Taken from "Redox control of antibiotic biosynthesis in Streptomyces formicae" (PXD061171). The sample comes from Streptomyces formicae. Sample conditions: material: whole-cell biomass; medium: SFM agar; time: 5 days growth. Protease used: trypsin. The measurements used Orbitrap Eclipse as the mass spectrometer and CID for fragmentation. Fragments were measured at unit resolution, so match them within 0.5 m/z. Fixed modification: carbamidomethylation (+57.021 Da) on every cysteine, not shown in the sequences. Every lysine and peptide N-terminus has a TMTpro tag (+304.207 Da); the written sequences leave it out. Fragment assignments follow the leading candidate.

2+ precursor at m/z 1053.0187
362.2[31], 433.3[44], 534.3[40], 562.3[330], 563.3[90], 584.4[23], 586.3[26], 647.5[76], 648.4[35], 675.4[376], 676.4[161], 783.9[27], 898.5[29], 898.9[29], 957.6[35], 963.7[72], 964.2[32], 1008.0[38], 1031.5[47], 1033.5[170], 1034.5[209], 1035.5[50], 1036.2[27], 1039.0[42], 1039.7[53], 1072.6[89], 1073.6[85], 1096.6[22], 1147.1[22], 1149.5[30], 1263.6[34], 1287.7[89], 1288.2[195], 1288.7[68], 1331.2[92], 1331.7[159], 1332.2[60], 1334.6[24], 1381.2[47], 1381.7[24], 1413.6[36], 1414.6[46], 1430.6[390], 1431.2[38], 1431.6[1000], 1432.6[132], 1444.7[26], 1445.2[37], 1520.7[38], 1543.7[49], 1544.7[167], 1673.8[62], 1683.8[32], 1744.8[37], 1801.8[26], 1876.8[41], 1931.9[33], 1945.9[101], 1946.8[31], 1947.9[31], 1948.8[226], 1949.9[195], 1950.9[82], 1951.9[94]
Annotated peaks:
586.3,y4
1033.5,y8
1430.6,y12
1543.7,y13 +I
362.2,b1 +G
433.3,b2 +A
562.3,b3 +E
675.4,b4 +I
957.6,b7 +PAN
1072.6,b8 +D
1413.6,y12-NH3
534.3,a3
647.5,a4
563.3,b3 M+1
676.4,b4 M+1
Candidate peptides:
#1 GAEIPANDSTCVYTFR [highly likely]
Modifications: only the fixed ones; Precursor error: +0.4 ppm; Bond coverage: 7 of 15; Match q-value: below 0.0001; Protein: Viral protein TPX (KY5_3329c, A0A291QA24); Protein positions: 570-585; Organism: Streptomyces formicae; Measured neutral mass: 2104.023 Da